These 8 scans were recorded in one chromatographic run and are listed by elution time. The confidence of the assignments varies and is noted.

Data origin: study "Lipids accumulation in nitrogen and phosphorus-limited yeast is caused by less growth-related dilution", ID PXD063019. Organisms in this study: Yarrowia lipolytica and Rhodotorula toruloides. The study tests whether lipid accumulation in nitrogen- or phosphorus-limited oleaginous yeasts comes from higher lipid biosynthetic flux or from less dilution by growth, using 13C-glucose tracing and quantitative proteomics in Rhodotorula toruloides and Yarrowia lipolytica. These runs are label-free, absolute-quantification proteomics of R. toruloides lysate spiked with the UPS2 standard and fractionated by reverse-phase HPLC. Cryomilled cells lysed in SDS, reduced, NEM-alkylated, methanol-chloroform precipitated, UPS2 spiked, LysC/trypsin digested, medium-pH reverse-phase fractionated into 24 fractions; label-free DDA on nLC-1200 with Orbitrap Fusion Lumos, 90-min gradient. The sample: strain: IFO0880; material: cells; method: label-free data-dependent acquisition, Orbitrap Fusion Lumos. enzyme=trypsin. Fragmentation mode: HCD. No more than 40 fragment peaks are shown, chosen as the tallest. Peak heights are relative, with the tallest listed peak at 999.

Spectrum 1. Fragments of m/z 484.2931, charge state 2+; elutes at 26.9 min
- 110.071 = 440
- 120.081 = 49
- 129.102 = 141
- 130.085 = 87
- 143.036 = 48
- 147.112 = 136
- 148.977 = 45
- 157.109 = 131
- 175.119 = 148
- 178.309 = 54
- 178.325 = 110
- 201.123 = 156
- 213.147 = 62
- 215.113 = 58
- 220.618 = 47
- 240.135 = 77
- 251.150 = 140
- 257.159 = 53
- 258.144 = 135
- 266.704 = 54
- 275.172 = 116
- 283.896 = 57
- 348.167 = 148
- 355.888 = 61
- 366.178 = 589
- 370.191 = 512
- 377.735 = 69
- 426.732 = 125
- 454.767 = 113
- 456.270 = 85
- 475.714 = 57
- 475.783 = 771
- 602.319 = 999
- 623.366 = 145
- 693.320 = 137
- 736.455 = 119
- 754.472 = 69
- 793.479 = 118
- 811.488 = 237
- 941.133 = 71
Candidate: RGPNVVLGR - 85%
Molecular formula: C41H74N16O11 | Backbone bonds with an ion: 5 of 8
Explained peaks:
157.109 → y1-H2O
175.119 → y1
215.113 → y2-NH3
377.735 → y7²⁺
475.783 → parent-NH3²⁺
623.366 → b6
736.455 → b7
754.472 → y7
793.479 → b8
811.488 → y8

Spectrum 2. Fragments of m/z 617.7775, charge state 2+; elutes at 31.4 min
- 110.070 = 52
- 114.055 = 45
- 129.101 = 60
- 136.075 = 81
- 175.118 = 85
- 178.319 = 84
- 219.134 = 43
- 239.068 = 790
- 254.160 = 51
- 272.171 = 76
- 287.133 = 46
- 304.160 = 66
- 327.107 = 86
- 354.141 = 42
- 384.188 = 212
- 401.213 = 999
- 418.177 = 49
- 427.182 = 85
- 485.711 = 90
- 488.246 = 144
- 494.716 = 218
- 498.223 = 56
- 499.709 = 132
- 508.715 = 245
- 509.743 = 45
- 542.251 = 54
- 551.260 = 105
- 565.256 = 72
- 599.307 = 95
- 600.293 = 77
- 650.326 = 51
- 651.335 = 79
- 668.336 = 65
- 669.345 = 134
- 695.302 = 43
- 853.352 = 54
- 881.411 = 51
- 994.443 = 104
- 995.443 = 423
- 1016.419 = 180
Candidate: no reliable match

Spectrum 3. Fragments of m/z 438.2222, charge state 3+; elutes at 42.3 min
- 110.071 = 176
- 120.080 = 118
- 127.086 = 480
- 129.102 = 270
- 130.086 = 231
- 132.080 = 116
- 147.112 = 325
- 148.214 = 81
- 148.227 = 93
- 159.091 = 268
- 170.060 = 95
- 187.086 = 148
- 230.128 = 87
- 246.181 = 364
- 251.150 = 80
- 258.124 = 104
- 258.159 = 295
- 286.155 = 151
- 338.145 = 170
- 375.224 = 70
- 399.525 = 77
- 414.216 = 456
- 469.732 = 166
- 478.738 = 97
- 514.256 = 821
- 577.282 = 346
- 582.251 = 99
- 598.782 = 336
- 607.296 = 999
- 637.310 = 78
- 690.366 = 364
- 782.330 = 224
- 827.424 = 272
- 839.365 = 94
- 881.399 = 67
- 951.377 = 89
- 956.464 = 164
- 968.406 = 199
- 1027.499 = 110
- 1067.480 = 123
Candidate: none found

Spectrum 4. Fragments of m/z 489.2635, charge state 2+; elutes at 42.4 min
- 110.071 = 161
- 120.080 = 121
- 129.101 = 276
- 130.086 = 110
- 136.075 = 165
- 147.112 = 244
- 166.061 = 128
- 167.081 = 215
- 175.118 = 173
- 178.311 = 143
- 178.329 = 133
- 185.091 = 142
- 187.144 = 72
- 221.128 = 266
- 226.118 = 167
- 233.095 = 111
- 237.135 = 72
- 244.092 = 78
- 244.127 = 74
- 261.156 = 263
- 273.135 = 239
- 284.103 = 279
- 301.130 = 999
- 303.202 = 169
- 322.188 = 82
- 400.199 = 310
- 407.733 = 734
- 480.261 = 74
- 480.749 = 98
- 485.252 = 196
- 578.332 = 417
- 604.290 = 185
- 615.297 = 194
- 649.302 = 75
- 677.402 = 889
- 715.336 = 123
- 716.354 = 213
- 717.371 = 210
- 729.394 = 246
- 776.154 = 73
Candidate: unknown

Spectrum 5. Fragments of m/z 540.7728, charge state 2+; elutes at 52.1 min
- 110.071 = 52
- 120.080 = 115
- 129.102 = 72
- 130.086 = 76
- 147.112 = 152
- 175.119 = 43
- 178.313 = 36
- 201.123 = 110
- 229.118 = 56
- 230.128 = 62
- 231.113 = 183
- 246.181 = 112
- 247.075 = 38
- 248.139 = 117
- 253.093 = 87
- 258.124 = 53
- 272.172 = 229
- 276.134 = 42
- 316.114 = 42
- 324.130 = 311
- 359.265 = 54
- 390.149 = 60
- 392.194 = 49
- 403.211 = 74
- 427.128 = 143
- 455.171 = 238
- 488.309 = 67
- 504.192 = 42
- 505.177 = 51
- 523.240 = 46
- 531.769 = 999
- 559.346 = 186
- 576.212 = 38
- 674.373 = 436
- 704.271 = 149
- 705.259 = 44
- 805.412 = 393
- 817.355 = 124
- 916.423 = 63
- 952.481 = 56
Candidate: not identified

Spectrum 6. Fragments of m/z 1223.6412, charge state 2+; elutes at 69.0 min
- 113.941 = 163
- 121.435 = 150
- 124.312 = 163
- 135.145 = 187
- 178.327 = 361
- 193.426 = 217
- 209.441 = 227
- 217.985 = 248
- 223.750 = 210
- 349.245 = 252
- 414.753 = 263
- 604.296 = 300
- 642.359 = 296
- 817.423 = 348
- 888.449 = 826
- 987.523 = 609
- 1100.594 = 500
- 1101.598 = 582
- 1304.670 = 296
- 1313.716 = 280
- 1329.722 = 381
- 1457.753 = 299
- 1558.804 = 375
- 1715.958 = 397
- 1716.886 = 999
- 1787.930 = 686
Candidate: ASVTTSIAGTTQEVLVANVQGGSGAK - 60%
Explained peaks:
604.296 → y7
817.423 → y9
888.449 → y10
987.523 → y11
1100.594 → y12
1101.598 → y12 iso1
1558.804 → b16

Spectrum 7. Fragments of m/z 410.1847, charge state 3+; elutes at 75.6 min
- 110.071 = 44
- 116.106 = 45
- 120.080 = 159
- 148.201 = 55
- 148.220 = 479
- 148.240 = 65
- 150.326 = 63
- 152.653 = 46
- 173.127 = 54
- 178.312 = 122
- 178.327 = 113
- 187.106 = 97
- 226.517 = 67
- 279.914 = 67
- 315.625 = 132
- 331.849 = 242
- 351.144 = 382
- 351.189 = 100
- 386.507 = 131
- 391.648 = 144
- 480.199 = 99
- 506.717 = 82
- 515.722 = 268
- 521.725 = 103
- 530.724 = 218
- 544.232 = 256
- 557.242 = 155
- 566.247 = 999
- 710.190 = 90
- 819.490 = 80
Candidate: unknown

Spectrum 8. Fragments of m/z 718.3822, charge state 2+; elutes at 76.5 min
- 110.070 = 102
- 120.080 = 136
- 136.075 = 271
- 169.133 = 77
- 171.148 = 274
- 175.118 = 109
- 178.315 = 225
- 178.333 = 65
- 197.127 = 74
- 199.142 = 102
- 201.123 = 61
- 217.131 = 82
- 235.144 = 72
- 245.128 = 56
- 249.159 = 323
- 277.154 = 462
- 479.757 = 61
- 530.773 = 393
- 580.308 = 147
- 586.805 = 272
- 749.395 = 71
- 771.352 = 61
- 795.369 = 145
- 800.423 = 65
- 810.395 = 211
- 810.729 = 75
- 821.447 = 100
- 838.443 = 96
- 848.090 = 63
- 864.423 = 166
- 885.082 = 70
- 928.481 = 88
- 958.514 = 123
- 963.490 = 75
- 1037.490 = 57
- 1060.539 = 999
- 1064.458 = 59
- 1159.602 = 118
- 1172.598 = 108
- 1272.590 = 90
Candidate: YIVPVDFNAIER - 95%
Molecular formula: C67H102N16O19 | Backbone bonds with an ion: 6 of 11 | Species: Rhodotorula toruloides
Explained peaks:
120.080 → immonium F
136.075 → immonium Y
169.133 → int. VP-CO
175.118 → y1
197.127 → int. VP
249.159 → a2
277.154 → b2
530.773 → y9²⁺
580.308 → y10²⁺
749.395 → y6
864.423 → y7
963.490 → y8
1060.539 → y9
1159.602 → y10